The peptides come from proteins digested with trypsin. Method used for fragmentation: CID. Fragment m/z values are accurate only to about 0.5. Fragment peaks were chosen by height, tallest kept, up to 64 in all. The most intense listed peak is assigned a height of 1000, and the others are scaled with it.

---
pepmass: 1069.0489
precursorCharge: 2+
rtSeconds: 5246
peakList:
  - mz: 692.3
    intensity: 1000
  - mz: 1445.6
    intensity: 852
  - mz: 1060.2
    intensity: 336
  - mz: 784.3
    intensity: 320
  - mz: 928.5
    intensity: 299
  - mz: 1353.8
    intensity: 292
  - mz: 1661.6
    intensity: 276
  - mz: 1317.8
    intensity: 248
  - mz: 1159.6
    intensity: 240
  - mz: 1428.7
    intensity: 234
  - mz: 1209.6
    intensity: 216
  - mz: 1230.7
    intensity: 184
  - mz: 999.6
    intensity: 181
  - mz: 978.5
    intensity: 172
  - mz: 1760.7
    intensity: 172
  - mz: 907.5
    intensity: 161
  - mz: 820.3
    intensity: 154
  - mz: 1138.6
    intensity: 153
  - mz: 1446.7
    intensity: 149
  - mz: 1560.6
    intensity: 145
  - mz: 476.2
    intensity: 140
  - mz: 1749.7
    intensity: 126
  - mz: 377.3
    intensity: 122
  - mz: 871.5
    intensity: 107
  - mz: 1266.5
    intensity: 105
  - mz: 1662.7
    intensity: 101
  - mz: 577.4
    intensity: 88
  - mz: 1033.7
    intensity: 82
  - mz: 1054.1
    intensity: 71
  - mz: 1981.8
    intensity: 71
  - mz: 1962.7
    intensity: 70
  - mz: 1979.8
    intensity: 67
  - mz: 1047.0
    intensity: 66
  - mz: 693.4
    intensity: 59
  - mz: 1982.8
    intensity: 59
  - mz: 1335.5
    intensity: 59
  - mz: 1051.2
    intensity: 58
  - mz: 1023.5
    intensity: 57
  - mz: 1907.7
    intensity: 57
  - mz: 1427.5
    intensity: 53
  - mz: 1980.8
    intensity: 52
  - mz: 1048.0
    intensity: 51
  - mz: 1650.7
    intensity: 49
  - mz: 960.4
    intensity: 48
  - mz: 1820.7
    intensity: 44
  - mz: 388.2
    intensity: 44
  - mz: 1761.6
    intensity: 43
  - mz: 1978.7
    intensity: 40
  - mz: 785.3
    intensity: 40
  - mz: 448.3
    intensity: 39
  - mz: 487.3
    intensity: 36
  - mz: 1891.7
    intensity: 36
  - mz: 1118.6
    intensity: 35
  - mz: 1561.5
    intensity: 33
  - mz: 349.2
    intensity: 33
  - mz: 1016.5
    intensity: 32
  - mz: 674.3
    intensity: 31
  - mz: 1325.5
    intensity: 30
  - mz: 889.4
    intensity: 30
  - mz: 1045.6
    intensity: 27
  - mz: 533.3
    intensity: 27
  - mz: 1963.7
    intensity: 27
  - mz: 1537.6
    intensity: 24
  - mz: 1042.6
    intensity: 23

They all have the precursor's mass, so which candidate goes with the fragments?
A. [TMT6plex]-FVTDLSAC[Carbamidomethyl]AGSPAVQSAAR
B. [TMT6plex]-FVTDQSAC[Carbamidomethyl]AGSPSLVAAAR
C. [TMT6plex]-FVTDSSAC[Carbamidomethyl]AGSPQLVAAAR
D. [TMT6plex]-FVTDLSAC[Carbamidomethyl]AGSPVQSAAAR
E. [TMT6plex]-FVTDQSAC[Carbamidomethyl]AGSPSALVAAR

Pick B, [TMT6plex]-FVTDQSAC[Carbamidomethyl]AGSPSLVAAAR.

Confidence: 0.99
Fragment ions:
a1: 349.2
b1: 377.3
y4: 388.2
a2: 448.3
b2: 476.2
y5: 487.3
b3: 577.4
b4-H2O: 674.3
b4: 692.3
b4+i: 693.4
y8: 784.3
y8+i: 785.3
b5: 820.3
y9: 871.5
b6-H2O: 889.4
b6: 907.5
y10: 928.5
b7-H2O: 960.4
b7: 978.5
y11: 999.6
precursor-H2O(2+): 1060.2
b8: 1138.6
y12: 1159.6
b9: 1209.6
y13: 1230.7
b10: 1266.5
y14: 1317.8
b11-H2O: 1335.5
b11: 1353.8
y15-H2O: 1427.5
y15-NH3: 1428.7
y15: 1445.6
y15+i: 1446.7
b13: 1537.6
y16: 1560.6
y16+i: 1561.5
b14: 1650.7
y17: 1661.6
y17+i: 1662.7
b15: 1749.7
y18: 1760.7
y18+i: 1761.6
b16: 1820.7